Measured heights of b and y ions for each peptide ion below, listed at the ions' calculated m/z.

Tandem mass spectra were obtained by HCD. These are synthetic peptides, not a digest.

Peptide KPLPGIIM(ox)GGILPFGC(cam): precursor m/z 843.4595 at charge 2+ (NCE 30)
[179.0485,9] <y1>
[226.1550,2] <b2>
[236.0699,20] <y2>
[339.2391,5] <b3>
[383.1384,10] <y3>
[436.2918,1] <b4>
[480.1911,100] <y4>
[490.7835,2] <b10++>
[493.3133,1] <b5>
[547.3256,4] <b11++>
[593.2752,11] <y5>
[603.8676,3] <b12++>
[606.3973,3] <b6>
[652.3940,2] <b13++>
[719.4814,3] <b7>
[725.9282,1] <b14++>
[754.4389,1] <b15++>
[820.4022,1] <y8>
[866.5168,1] <b8>
[923.5383,1] <b9>
[967.4376,1] <y9>
[980.5598,3] <b10>
[1080.5216,1] <y10>
[1093.6438,12] <b11>
[1206.7279,43] <b12>
[1303.7806,1] <b13>
[1347.6799,1] <y13>
[1450.8490,2] <b14>
[1507.8705,1] <b15>

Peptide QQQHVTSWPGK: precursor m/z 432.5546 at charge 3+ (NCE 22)
[147.1128,12] <y1>
[151.0972,13] <y3++>
[204.1343,10] <y2>
[244.1368,6] <y4++>
[257.1244,5] <b2>
[261.6246,8] <b4++>
[287.6528,4] <y5++>
[301.1870,100] <y3>
[311.1588,15] <b5++>
[338.1767,4] <y6++>
[361.6826,4] <b6++>
[385.1830,1] <b3>
[387.7109,3] <y7++>
[405.1987,2] <b7++>
[456.2403,22] <y8++>
[487.2664,19] <y4>
[498.2383,1] <b8++>
[520.2696,25] <y9++>
[522.2419,17] <b4>
[574.2984,45] <y5>
[584.2989,7] <y10++>
[621.3104,1] <b5>
[675.3461,50] <y6>
[809.3900,1] <b7>
[995.4694,1] <b8>

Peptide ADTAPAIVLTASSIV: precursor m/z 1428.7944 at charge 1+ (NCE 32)
[288.1190,28] <b3>
[359.1561,48] <b4>
[456.2089,22] <b5>
[527.2460,70] <b6>
[640.3301,100] <b7>
[739.3985,81] <b8>
[852.4825,27] <b9>
[953.5302,14] <b10>

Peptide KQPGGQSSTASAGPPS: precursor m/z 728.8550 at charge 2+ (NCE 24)
[203.1026,8] <y2>
[257.1608,10] <b2>
[300.1554,100] <y3>
[354.2136,1] <b3>
[357.1768,34] <y4>
[411.2350,1] <b4>
[428.2140,7] <y5>
[468.2565,1] <b5>
[471.7356,1] <b10++>
[515.2460,8] <y6>
[515.2516,8] <b11++>
[550.7702,1] <b12++>
[579.2809,9] <b13++>
[586.2831,3] <y7>
[596.3151,4] <b6>
[627.8073,21] <b14++>
[676.3337,10] <b15++>
[683.3471,2] <b7>
[687.3308,2] <y8>
[770.3792,2] <b8>
[774.3629,2] <y9>
[861.3948,2] <y10>
[871.4268,4] <b9>
[942.4639,9] <b10>
[989.4534,1] <y11>
[1029.4960,12] <b11>
[1046.4749,1] <y12>
[1100.5331,33] <b12>
[1103.4963,1] <y13>
[1157.5546,71] <b13>
[1200.5491,29] <y14>
[1254.6073,1] <b14>

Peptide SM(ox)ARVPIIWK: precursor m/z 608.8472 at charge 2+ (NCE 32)
[147.1128,41] <y1>
[235.0747,3] <b2>
[281.1443,3] <b5++>
[329.6707,10] <b6++>
[333.1921,71] <y2>
[386.2127,5] <b7++>
[442.7548,3] <b8++>
[446.2762,12] <y3>
[462.2129,2] <b4>
[535.7944,2] <b9++>
[561.2814,8] <b5>
[656.4130,4] <y5>
[771.4182,46] <b7>
[884.5023,100] <b8>
[982.6196,2] <y8>
[1070.5815,19] <b9>

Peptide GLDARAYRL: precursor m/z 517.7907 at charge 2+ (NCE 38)
[132.1019,4] <y1>
[171.1128,19] <b2>
[286.1397,15] <b3>
[288.2030,3] <y2>
[339.7059,2] <y5++>
[357.1768,2] <b4>
[375.2245,100] <y6++>
[432.7379,4] <y7++>
[451.2664,6] <y3>
[452.2434,8] <b8++>
[513.2780,6] <b5>
[522.3035,24] <y4>
[584.3151,4] <b6>
[747.3784,8] <b7>

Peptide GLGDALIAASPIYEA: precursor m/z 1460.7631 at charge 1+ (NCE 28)
[171.1128,5] <b2>
[343.1612,7] <b4>
[382.1609,21] <y3>
[414.1983,19] <b5>
[527.2824,36] <b6>
[592.2977,100] <y5>
[640.3665,50] <b7>
[679.3297,49] <y6>
[711.4036,45] <b8>
[750.3668,8] <y7>
[782.4407,37] <b9>
[821.4039,17] <y8>
[869.4727,68] <b10>
[966.5255,13] <b11>
[1079.6095,17] <b12>
[1242.6729,8] <b13>
[1371.7155,19] <b14>

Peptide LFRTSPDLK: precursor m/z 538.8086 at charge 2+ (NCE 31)
[147.1128,22] <y1>
[260.1969,46] <y2>
[261.1598,1] <b2>
[375.2238,1] <y3>
[409.2138,4] <b7++>
[417.2609,2] <b3>
[465.7558,1] <b8++>
[472.2766,2] <y4>
[518.3085,1] <b4>
[559.3086,1] <y5>
[605.3406,4] <b5>
[660.3563,2] <y6>
[816.4574,1] <y7>
[817.4203,100] <b7>
[930.5043,15] <b8>
[963.5258,1] <y8>

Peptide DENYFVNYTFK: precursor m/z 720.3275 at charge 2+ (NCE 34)
[147.1128,21] <y1>
[245.0768,100] <b2>
[294.1812,34] <y2>
[359.1198,71] <b3>
[395.2289,46] <y3>
[522.1830,16] <b4>
[558.2922,26] <y4>
[669.2515,2] <b5>
[672.3351,54] <y5>
[771.4036,59] <y6>
[918.4720,69] <y7>
[1081.5353,18] <y8>
[1195.5782,8] <y9>